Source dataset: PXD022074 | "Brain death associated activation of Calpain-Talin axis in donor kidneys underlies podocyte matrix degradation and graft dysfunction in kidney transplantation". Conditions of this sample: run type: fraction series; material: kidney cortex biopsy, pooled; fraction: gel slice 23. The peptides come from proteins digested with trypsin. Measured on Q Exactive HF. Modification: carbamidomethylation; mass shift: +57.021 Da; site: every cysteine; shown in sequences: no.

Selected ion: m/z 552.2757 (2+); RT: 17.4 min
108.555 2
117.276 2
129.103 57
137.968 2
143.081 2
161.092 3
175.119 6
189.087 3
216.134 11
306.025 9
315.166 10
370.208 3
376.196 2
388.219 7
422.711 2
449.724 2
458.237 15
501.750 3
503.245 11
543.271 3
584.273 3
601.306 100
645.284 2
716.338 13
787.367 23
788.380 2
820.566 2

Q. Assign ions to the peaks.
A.
175.12,y1
376.20,y4
601.31,y6
716.34,y7
787.37,y8
458.24,y9^2
501.75,y10^2
189.09,b2
388.22,b4
503.25,b5
584.27,y6-NH3
449.72,y9-NH3^2
370.21,b4-H2O
161.09,a2
543.27,parent-H2O^2
216.13,SK internal
315.17,KAD internal

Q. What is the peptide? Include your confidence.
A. TSKADPQGSGR (0.99)

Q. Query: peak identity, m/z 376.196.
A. The annotation at m/z 376.196 is y4, which stands for the last 4 residues (GSGR), charge 1+.

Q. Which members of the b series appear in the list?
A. b2, b4 and b5.

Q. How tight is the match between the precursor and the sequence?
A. The deviation from the calculated m/z of 552.2756 is +0.1 ppm.